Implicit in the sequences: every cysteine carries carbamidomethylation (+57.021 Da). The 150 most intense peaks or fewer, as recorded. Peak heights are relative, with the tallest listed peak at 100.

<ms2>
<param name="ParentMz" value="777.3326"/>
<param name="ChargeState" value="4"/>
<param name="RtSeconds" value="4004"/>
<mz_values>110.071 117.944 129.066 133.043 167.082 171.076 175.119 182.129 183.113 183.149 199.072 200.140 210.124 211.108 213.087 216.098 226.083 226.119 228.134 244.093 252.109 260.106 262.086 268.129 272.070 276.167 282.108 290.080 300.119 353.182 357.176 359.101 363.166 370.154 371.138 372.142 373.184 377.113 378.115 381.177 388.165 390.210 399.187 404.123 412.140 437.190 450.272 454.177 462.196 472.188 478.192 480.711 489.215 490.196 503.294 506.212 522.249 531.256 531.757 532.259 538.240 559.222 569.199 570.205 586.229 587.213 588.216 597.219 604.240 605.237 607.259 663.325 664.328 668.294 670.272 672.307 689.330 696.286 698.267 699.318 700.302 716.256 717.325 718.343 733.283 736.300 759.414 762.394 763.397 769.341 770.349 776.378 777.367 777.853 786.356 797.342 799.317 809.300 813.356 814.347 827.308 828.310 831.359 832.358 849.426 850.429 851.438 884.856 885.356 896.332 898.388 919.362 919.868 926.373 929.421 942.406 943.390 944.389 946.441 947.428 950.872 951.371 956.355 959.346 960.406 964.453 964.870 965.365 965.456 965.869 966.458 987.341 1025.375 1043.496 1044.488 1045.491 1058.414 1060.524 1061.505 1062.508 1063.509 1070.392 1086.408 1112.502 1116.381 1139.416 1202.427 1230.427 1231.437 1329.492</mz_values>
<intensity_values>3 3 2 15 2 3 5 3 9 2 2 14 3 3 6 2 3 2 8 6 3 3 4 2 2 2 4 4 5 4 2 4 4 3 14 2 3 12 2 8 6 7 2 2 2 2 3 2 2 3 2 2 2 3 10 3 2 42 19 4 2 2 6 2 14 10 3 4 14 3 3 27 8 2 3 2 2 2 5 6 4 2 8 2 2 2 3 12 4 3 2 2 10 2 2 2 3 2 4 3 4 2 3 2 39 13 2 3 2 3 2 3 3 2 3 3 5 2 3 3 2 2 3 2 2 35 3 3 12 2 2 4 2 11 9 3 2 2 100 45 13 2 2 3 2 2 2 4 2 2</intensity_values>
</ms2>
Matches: {"QVCTDINECETGQHNCVPN(+0.98)SVCINTR": "99%"}
Share of listed intensity explained: 77% | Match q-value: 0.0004 | Observed mass: 3105.301 Da
What each peak is: imm. H (110.071); imm. C(cam) (133.043); y1+ (175.119); a2+ (200.140); b2-H2O+ (210.124); b2-NH3+ (211.108); int(PN(+0.98)) (213.087); int(NT) (216.098); int(NE-H2O) (226.083); b2+ (228.134); int(NE) (244.093); int(HN) (252.109); int(VC) (260.106); int(CT) (262.086); int(EC-H2O) (272.070); y2+ (276.167); int(PN(+0.98)S-H2O) (282.108); int(EC) (290.080); int(PN(+0.98)S) (300.119); int(INE) (357.176); int(CTD-H2O) (359.101); b3-H2O+ (370.154); b3-NH3+ (371.138); b3-NH3+ M+1 (372.142); y3-NH3+ (373.184); int(CTD) (377.113); int(CTD) M+1 (378.115); b3+ (388.165); y3+ (390.210); int(VPN(+0.98)S) (399.187); int(NEC) (404.123); int(HNC) (412.140); int(GQHN) (437.190); b4-NH3+ (472.188); b4+ (489.215); int(CTDI) (490.196); y4+ (503.294); y9-H2O++ (522.249); y9++ (531.256); y9++ M+1 (531.757); y9++ M+2 (532.259); int(PN(+0.98)SVC) (559.222); b5-H2O+ (586.229); b5-NH3+ (587.213); b5-NH3+ M+1 (588.216); b5+ (604.240); y5+ (663.325); y5+ M+1 (664.328); int(PN(+0.98)SVCI) (672.307); a6+ (689.330); b6-H2O+ (699.318); b6-NH3+ (700.302); b6+ (717.325); y6+ (762.394); y6+ M+1 (763.397); y13++ (786.356); y20+++ (797.342); b7-H2O+ (813.356); b7-NH3+ (814.347); y7+ (849.426); y7+ M+1 (850.429); y7+ M+2 (851.438); b15-H2O++ (884.856); b15-H2O++ M+1 (885.356); y16++ (929.421); b8-H2O+ (942.406); b8-NH3+ (943.390); b8-NH3+ M+1 (944.389); y8-H2O+ (946.441); y8-NH3+ (947.428); b8+ (960.406); y8+ (964.453); b16-H2O++ (964.870); b16-H2O++ M+1 (965.365); y8+ M+1 (965.456); b16-H2O++ M+2 (965.869); y8+ M+2 (966.458); y9-H2O+ (1043.496); y9+ (1061.505); y9+ M+1 (1062.508); y9+ M+2 (1063.509)

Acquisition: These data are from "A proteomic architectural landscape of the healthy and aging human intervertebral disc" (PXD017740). The biological material was derived from Homo sapiens. Sample details: material: intervertebral disc; extract: 4M guanidine hydrochloride extract, tryptic peptides; fraction: high pH reversed-phase fraction 2. The protease here was trypsin. Measured on Orbitrap Fusion Lumos (HCD).